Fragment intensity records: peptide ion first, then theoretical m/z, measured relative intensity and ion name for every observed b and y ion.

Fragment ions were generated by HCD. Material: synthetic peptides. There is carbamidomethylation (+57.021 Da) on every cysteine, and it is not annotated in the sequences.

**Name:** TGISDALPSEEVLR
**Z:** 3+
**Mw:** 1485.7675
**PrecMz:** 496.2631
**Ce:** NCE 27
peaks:
829.441, int 1000 [y7]
159.076, int 261 [b2]
545.257, int 261 [b6]
415.224, int 200 [y7++]
359.193, int 169 [b4]
175.119, int 108 [y1]
474.219, int 108 [b5]
516.314, int 108 [y4]
732.389, int 108 [y6]
272.160, int 92 [b3]
387.271, int 77 [y3]
658.341, int 77 [b7]
471.766, int 46 [y8++]
942.525, int 46 [y8]
//

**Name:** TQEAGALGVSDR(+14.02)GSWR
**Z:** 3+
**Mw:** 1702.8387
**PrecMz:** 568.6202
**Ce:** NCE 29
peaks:
737.873, int 1000 [y14++]
673.352, int 420 [y13++]
637.834, int 310 [y12++]
230.114, int 200 [b2]
517.262, int 100 [y9++]
573.804, int 90 [y10++]
359.156, int 50 [b3]
609.323, int 50 [y11++]
338.188, int 40 [y5++]
675.369, int 20 [y5]
801.903, int 20 [y15++]
175.119, int 10 [y1]
//

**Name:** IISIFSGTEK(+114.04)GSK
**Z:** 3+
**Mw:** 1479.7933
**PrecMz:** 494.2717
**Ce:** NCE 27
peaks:
527.762, int 1000 [y9++]
627.820, int 970 [y11++]
1054.516, int 960 [y9]
907.448, int 890 [y8]
533.304, int 840 [y4]
227.175, int 580 [b2]
820.416, int 520 [y7]
684.362, int 350 [y12++]
267.156, int 240 [y4++]
662.347, int 240 [y5]
948.504, int 220 [b9]
584.304, int 190 [y10++]
763.394, int 160 [y6]
291.166, int 140 [y3]
454.228, int 110 [y8++]
147.113, int 100 [y1]
314.207, int 80 [b3]
382.201, int 60 [y6++]
410.712, int 60 [y7++]
//

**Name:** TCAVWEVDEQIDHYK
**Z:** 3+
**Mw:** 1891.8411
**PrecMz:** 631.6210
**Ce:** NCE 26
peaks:
816.389, int 1000 [y13++]
731.336, int 750 [y11++]
262.086, int 450 [b2]
780.870, int 380 [y12++]
333.123, int 320 [b3]
1047.474, int 260 [y8]
638.296, int 170 [y10++]
896.404, int 170 [y14++]
1146.543, int 170 [y9]
675.346, int 140 [y5]
432.191, int 130 [b4]
932.447, int 130 [y7]
562.262, int 120 [y4]
747.313, int 110 [b6]
803.405, int 110 [y6]
147.113, int 100 [y1]
1275.585, int 100 [y10]
447.235, int 90 [y3]
573.775, int 90 [y9++]
524.241, int 80 [y8++]
310.176, int 40 [y2]
846.381, int 40 [b7]
1461.664, int 40 [y11]
466.727, int 20 [y7++]
//

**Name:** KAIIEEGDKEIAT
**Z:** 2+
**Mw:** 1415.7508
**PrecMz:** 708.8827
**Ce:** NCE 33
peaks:
557.293, int 1000 [b10++]
313.223, int 978 [b3]
426.307, int 696 [b4]
200.139, int 478 [b2]
856.441, int 391 [b8]
613.835, int 348 [b11++]
191.103, int 326 [y2]
555.350, int 283 [b5]
120.066, int 261 [y1]
649.354, int 217 [b12++]
684.393, int 217 [b6]
1113.579, int 217 [b10]
984.536, int 152 [b9]
991.458, int 130 [y9]
561.324, int 109 [y5]
1104.542, int 109 [y10]
733.373, int 87 [y7]
862.415, int 87 [y8]
492.772, int 65 [b9++]
741.414, int 65 [b7]
304.187, int 43 [y3]
1226.663, int 43 [b11]
1217.626, int 22 [y11]
//

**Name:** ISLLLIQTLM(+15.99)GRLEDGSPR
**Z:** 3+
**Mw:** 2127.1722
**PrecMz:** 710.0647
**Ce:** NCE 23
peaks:
794.909, int 1000 [y14++]
851.451, int 800 [y15++]
738.367, int 740 [y13++]
907.993, int 370 [y16++]
427.292, int 320 [b4]
674.338, int 270 [y12++]
540.376, int 240 [b5]
964.535, int 220 [y17++]
314.207, int 180 [b3]
1008.051, int 170 [y18++]
493.754, int 140 [y9++]
567.272, int 140 [y10++]
623.814, int 140 [y11++]
201.123, int 110 [b2]
653.460, int 90 [b6]
416.225, int 60 [y4]
678.408, int 60 [b12++]
531.252, int 30 [y5]
660.295, int 30 [y6]
734.950, int 20 [b13++]
773.379, int 20 [y7]
1142.685, int 20 [b10]
465.244, int 10 [y8++]
//

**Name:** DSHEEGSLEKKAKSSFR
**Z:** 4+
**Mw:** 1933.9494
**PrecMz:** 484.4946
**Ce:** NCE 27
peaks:
540.812, int 1000 [y9++]
578.304, int 920 [y15+++]
496.251, int 830 [y4]
480.576, int 800 [b13+++]
476.290, int 690 [y8++]
597.354, int 470 [y10++]
532.618, int 420 [y14+++]
742.264, int 360 [b7]
398.572, int 350 [y10+++]
446.589, int 350 [y12+++]
409.219, int 260 [y3]
412.243, int 250 [y7++]
427.582, int 230 [y11+++]
489.604, int 200 [y13+++]
669.380, int 200 [y12++]
340.125, int 190 [b3]
509.586, int 180 [b14+++]
469.168, int 170 [b4]
598.210, int 170 [b5]
655.232, int 170 [b6]
695.383, int 160 [y6]
175.119, int 140 [y1]
360.877, int 130 [y9+++]
203.066, int 120 [b2]
317.863, int 120 [y8+++]
640.870, int 110 [y11++]
348.195, int 100 [y6++]
322.187, int 80 [y2]
624.346, int 80 [y5]
720.360, int 80 [b13++]
248.629, int 70 [y4++]
607.315, int 70 [y16+++]
823.478, int 70 [y7]
371.636, int 50 [b7++]
620.794, int 50 [b11++]
312.677, int 40 [y5++]
984.391, int 40 [b9]
328.120, int 30 [b6++]
//

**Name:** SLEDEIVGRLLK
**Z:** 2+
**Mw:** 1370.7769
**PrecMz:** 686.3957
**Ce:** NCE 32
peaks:
685.472, int 1000 [y6]
201.123, int 660 [b2]
586.404, int 590 [y5]
798.556, int 570 [y7]
1042.625, int 570 [y9]
1171.668, int 530 [y10]
927.599, int 360 [y8]
574.235, int 260 [b5]
147.113, int 230 [y1]
586.338, int 210 [y10++]
1225.679, int 210 [b11]
445.193, int 180 [b4]
500.259, int 180 [b9++]
1112.595, int 170 [b10]
330.166, int 140 [b3]
521.816, int 140 [y9++]
999.511, int 130 [b9]
260.197, int 120 [y2]
642.880, int 120 [y11++]
464.303, int 100 [y8++]
687.320, int 80 [b6]
373.281, int 50 [y3]
529.382, int 50 [y4]
399.782, int 20 [y7++]
556.801, int 20 [b10++]
786.388, int 20 [b7]
//

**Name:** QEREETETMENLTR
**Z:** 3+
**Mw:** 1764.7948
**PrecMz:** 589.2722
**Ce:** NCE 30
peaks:
632.336, int 1000 [y5]
763.377, int 600 [y6]
503.294, int 540 [y4]
864.424, int 510 [y7]
902.385, int 300 [b7]
276.167, int 200 [y2]
1003.433, int 200 [b8]
175.119, int 190 [y1]
389.251, int 180 [y3]
993.467, int 170 [y8]
672.295, int 150 [b5]
773.342, int 130 [b6]
451.696, int 50 [b7++]
502.220, int 40 [b8++]
754.854, int 40 [y12++]
1134.473, int 30 [b9]
//

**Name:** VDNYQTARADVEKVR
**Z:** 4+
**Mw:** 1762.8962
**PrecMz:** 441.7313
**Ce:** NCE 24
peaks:
555.617, int 1000 [y14+++]
517.274, int 520 [y13+++]
636.855, int 340 [y11++]
572.825, int 290 [y10++]
479.260, int 190 [y12+++]
215.103, int 160 [b2]
718.386, int 160 [y12++]
315.700, int 80 [y5++]
522.301, int 80 [y9++]
424.905, int 50 [y11+++]
531.325, int 40 [y4]
402.282, int 30 [y3]
274.187, int 20 [y2]
329.146, int 20 [b3]
382.219, int 20 [y10+++]
486.783, int 20 [y8++]
567.762, int 20 [b10++]
630.393, int 20 [y5]
175.119, int 10 [y1]
//

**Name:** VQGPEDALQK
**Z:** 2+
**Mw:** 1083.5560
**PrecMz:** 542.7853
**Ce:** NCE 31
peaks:
857.436, int 1000 [y8]
228.134, int 320 [b2]
800.415, int 150 [y7]
147.113, int 100 [y1]
459.293, int 90 [y4]
493.251, int 90 [y9++]
574.320, int 90 [y5]
285.156, int 60 [b3]
388.255, int 60 [y3]
400.711, int 60 [y7++]
275.171, int 50 [y2]
429.222, int 30 [y8++]
703.362, int 30 [y6]
985.495, int 10 [y9]
//

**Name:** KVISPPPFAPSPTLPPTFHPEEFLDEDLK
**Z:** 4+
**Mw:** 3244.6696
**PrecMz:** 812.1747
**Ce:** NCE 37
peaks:
907.436, int 1000 [y15++]
1234.584, int 480 [y10]
937.551, int 460 [b9]
260.197, int 450 [y2]
311.700, int 320 [b6++]
525.340, int 320 [b5]
147.113, int 230 [y1]
866.513, int 190 [b8]
504.266, int 180 [y4]
858.909, int 170 [y14++]
428.287, int 130 [b4]
619.293, int 120 [y5]
263.173, int 110 [b5++]
360.226, int 100 [b7++]
375.224, int 100 [y3]
1813.864, int 100 [y15]
622.392, int 90 [b6]
732.377, int 70 [y6]
879.446, int 70 [y7]
1008.488, int 70 [y8]
1121.635, int 70 [b11]
1371.643, int 70 [y11]
341.255, int 60 [b3]
440.227, int 60 [y7++]
963.978, int 60 [y16++]
605.293, int 50 [y15+++]
1716.812, int 50 [y14]
469.279, int 40 [b9++]
617.796, int 40 [y10++]
1619.759, int 40 [y13]
686.325, int 30 [y11++]
810.383, int 30 [y13++]
1063.028, int 30 [y18++]
1137.531, int 30 [y9]
228.171, int 20 [b2]
433.760, int 20 [b8++]
517.805, int 20 [b10++]
719.445, int 20 [b7]
1014.502, int 20 [y17++]
1518.711, int 20 [y12]
//